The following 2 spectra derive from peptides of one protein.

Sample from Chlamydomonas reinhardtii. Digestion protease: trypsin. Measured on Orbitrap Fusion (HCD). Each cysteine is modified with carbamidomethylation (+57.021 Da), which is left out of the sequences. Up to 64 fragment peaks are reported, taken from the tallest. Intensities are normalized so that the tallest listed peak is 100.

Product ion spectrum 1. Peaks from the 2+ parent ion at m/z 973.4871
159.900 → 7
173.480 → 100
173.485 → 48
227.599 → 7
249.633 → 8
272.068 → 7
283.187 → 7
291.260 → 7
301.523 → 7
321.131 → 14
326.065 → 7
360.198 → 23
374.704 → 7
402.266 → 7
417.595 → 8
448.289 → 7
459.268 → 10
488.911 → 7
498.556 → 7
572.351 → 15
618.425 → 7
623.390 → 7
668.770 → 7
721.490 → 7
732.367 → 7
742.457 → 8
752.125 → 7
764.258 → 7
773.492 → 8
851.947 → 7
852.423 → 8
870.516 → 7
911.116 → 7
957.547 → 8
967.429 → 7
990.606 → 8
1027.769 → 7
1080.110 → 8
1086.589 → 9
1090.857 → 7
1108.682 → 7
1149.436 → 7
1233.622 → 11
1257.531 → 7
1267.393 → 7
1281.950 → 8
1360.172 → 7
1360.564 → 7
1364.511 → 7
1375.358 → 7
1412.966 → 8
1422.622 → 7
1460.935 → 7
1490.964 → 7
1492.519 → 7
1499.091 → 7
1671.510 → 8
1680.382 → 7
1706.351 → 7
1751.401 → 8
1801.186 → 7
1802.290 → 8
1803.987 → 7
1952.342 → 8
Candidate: EIEGGNIM[+15.9949]ESQGILVANR (0.99)
Peaks accounted for:
360.198	y(3)
572.351	y(5)
1233.622	y(11)
459.268	y(4)
1086.589	y(10)
852.423	y(16)++
957.547	y(9)
742.457	y(7)
870.516	y(8)

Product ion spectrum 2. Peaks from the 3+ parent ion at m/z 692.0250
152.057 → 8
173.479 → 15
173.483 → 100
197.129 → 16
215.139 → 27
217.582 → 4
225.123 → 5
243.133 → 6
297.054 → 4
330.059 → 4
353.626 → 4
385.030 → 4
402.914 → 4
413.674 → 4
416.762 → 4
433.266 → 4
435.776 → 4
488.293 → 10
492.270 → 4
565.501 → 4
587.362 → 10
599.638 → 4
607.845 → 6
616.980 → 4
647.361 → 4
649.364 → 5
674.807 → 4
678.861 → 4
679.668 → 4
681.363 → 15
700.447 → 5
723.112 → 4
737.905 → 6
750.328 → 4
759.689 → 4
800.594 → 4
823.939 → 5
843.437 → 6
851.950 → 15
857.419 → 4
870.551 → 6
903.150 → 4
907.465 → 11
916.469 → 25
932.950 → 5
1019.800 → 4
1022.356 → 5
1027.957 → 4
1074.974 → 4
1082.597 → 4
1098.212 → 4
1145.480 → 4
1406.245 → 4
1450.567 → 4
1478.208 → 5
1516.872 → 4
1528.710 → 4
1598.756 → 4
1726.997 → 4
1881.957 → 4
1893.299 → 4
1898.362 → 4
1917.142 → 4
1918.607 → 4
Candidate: EIEGGNIM[+15.9949]ESQGILVANRK (0.99)
Peaks accounted for:
215.139	a(2)
916.469	y(17)++
681.363	y(12)++
851.950	y(16)++
907.465	y(17)-H2O++
587.362	y(5)
488.293	y(4)
737.905	y(13)++
870.551	y(8)
843.437	y(16)-NH3++
243.133	b(2)
607.845	y(11)++
649.364	y(12)-CH4SO++
225.123	b(2)-H2O
700.447	y(6)
435.776	y(8)++

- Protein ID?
  ATP phosphoribosyltransferase (CHLRE_09g410650v5, A0A2K3DFM2).

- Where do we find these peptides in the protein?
  EIEGGNIMESQGILVANR (267-284), EIEGGNIMESQGILVANRK (267-285).

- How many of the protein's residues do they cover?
  4%, that is 19 of 431 residues.